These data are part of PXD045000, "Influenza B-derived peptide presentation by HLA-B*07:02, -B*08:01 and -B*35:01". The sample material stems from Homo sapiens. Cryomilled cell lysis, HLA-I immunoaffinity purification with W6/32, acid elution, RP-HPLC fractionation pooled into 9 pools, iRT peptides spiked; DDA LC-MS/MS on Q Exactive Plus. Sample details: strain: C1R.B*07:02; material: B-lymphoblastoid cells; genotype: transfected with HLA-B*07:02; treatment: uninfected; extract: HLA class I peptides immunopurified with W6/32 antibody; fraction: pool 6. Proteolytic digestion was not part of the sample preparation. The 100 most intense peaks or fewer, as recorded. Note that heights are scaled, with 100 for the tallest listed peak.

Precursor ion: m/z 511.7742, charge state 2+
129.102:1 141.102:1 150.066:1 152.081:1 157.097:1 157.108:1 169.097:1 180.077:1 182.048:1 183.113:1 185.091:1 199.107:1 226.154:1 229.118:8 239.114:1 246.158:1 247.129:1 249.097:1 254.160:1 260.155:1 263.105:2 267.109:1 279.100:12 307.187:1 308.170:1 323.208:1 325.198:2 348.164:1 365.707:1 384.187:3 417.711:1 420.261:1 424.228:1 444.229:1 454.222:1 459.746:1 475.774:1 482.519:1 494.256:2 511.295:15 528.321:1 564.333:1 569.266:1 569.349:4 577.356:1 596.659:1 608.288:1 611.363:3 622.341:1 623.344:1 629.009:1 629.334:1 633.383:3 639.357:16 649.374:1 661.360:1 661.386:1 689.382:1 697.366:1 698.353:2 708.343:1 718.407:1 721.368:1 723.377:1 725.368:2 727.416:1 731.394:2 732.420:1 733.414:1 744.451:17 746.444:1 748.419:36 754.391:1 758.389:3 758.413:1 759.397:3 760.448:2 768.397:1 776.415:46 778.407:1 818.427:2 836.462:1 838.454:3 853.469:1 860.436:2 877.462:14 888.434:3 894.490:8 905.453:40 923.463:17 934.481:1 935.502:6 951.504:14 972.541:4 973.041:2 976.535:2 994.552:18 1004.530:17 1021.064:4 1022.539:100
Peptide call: SPIRGQHEV (0.99)
Monoisotopic mass: 1021.5305 Da; Backbone bonds with an ion: 7 of 8; Protein match: Stromal cell-derived factor 2-like protein 1 (SDF2L1, Q9HCN8); Protein positions: 180-188; Protein's organism: Homo sapiens; Observed mass: 1021.534 Da; Residues whose order the peaks leave open: G5-Q6
Fragment ions: 1022.539 prec | 776.415 b_7 | 905.453 b_8 | 748.419 a_7 | 639.357 b_6 | 877.462 a_8 | 229.118 y_2-H2O | 935.502 y_8 | 888.434 b_8-NH3 | 838.454 y_7 | 611.363 a_6 | 384.187 y_3 | 725.368 y_6 | 444.229 b_8-H2O++ | 157.097 a_2 | 247.129 y_2 | 185.091 b_2 | 459.746 y_8-NH3++ | 569.266 y_5 | 689.382 int. PIRGQH | 708.343 y_6-NH3